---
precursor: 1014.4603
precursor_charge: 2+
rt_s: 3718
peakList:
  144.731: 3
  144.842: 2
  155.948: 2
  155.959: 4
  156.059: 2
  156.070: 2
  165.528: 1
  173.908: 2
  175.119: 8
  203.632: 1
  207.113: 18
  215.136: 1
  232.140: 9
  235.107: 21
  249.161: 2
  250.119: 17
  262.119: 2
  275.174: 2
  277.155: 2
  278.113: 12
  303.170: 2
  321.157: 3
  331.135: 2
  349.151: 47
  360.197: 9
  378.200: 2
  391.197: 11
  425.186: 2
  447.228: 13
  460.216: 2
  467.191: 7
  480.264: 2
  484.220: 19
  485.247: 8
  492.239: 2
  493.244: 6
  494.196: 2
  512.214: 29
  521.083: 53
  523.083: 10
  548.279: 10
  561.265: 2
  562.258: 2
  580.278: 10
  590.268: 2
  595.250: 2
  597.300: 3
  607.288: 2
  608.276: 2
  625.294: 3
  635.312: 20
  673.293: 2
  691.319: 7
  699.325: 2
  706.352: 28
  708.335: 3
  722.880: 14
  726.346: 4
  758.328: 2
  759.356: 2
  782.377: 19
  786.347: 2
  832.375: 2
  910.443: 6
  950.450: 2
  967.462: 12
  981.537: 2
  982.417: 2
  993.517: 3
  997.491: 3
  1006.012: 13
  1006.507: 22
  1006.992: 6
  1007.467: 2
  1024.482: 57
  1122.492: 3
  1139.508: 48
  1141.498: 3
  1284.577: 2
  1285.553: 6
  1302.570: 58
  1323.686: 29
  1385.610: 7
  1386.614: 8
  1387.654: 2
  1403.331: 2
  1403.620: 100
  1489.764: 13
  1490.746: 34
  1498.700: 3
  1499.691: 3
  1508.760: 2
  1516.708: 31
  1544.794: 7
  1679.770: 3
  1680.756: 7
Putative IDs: {"SFNYLTYDGGQFSTSQGR": "confident, 99%"}
Mods: none; Calculated mass: 2026.9021 Da; Cleavages seen: 16 of 17; Protein: Methionine--tRNA ligase (metG, A1B3P3); Position in protein: 336-353; Organism: Paracoccus denitrificans
Labelled peaks: 175.119 = y1; 207.113 = a2; 232.140 = y2; 235.107 = b2; 249.161 = internal YL-CO; 250.119 = internal NY-CO; 262.119 = internal FN; 277.155 = internal YL; 278.113 = internal NY; 321.157 = a3; 331.135 = b3-H2O; 349.151 = b3; 360.197 = y3; 378.200 = internal YLT; 391.197 = internal NYL; 447.228 = y4; 484.220 = a4; 494.196 = b4-H2O; 512.214 = b4; 548.279 = y5; 597.300 = a5; 607.288 = b5-H2O; 608.276 = b5-NH3; 625.294 = b5; 635.312 = y6; 708.335 = b6-H2O; 726.346 = b6; 782.377 = y7; 910.443 = y8; 967.462 = y9; 1007.467 = y10-NH3; 1024.482 = y10; 1122.492 = y11-NH3; 1139.508 = y11; 1284.577 = y12-H2O; 1285.553 = y12-NH3; 1302.570 = y12; 1385.610 = y13-H2O; 1386.614 = y13-H2O 13C; 1403.620 = y13; 1498.700 = y14-H2O; 1499.691 = y14-NH3; 1516.708 = y14; 1679.770 = y15

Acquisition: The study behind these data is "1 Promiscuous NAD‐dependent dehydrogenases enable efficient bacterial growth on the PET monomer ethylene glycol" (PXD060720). Sample origin: Paracoccus denitrificans SD1. Conditions of this sample: material: cells. Protein cleavage by trypsin. Acquisition details: instrument Orbitrap Exploris 480, fragmentation HCD.